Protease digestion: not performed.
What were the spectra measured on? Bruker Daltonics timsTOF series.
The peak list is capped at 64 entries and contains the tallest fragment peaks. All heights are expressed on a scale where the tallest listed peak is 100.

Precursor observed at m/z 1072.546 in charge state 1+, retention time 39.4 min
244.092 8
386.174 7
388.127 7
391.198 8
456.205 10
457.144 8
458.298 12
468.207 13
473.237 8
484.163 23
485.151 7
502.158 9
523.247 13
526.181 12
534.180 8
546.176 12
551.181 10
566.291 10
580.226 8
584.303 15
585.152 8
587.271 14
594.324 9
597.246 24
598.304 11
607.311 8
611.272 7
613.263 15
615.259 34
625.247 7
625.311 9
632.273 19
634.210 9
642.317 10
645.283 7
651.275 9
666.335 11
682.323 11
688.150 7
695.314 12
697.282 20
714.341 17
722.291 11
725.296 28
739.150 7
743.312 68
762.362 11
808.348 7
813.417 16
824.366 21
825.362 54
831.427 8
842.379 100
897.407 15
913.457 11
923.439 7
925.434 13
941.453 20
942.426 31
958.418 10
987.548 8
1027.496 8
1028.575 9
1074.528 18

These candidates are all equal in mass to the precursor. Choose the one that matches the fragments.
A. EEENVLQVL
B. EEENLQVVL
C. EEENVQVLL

The answer is EEENLQVVL, option B.

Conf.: 99%
Peak assignments:
- 244.092: int EN
- 388.127: b3+
- 458.298: y4+
- 484.163: b4-H2O+
- 485.151: b4-NH3+
- 502.158: b4+
- 597.246: b5-H2O+
- 615.259: b5+
- 725.296: b6-H2O+
- 743.312: b6+
- 824.366: b7-H2O+
- 825.362: b7-NH3+
- 842.379: b7+
- 913.457: a8+
- 923.439: b8-H2O+
- 941.453: b8+